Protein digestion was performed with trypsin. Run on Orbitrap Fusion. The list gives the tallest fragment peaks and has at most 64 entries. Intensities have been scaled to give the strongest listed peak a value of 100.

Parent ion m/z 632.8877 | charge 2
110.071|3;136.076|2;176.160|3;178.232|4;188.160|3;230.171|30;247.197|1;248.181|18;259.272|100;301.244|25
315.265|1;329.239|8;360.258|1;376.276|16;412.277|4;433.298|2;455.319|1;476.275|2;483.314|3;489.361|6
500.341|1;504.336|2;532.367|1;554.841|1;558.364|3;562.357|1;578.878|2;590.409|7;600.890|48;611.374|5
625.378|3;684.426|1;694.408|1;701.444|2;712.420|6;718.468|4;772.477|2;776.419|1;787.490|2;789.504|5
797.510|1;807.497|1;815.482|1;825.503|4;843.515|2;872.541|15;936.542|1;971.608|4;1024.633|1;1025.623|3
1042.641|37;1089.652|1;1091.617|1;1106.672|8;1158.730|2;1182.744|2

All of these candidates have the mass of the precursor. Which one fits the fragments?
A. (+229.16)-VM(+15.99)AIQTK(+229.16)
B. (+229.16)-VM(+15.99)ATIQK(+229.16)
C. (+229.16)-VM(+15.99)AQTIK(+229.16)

C, sequence (+229.16)-VM(+15.99)AQTIK(+229.16). Matched b and y ions per candidate: 6 for A, 7 for B and 9 for C.

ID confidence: 0.99
Peak labels: 230.171 (cleaved tag), 301.244 (a1), 329.239 (b1), 376.276 (y1), 412.277 (b2-CH4SO), 476.275 (b2), 483.314 (b3-CH4SO), 489.361 (y2), 590.409 (y3), 600.890 (prec-CH4SO++), 611.374 (b4-CH4SO), 701.444 (y4-NH3), 712.420 (b5-CH4SO), 718.468 (y4), 772.477 (y5-NH3), 776.419 (b5), 789.504 (y5), 825.503 (b6-CH4SO), 872.541 (y6-CH4SO), 936.542 (y6)